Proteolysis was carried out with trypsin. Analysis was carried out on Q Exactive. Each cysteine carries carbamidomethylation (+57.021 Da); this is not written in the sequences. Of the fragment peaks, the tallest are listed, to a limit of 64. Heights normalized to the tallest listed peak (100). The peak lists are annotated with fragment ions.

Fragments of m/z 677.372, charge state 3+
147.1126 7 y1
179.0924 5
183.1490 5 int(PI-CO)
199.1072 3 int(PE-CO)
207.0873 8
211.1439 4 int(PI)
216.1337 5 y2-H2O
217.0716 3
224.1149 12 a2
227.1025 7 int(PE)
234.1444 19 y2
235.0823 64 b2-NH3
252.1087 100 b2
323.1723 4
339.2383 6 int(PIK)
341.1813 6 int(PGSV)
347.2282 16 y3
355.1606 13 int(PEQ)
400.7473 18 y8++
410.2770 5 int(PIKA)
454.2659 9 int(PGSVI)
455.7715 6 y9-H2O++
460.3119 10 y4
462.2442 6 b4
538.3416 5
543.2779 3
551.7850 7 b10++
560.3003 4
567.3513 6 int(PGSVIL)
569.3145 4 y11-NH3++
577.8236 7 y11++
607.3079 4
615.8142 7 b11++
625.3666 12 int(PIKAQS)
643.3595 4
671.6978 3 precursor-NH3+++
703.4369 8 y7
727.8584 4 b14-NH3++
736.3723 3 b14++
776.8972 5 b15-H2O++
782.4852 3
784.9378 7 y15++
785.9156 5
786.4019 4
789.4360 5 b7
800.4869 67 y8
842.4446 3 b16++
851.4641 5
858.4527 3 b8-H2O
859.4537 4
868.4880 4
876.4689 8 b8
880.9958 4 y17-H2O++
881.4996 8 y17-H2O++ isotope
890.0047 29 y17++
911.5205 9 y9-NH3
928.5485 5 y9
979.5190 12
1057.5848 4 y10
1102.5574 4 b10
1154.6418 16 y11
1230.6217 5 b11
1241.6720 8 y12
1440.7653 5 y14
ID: NHPIKAQSPEQPGSVILSK
Confidence in the match: almost certain, 99%
Close rivals: n/a
Elemental formula: C89H148N26O28
Intensity explained: 88%
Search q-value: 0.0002
Neutral mass: 2029.094 Da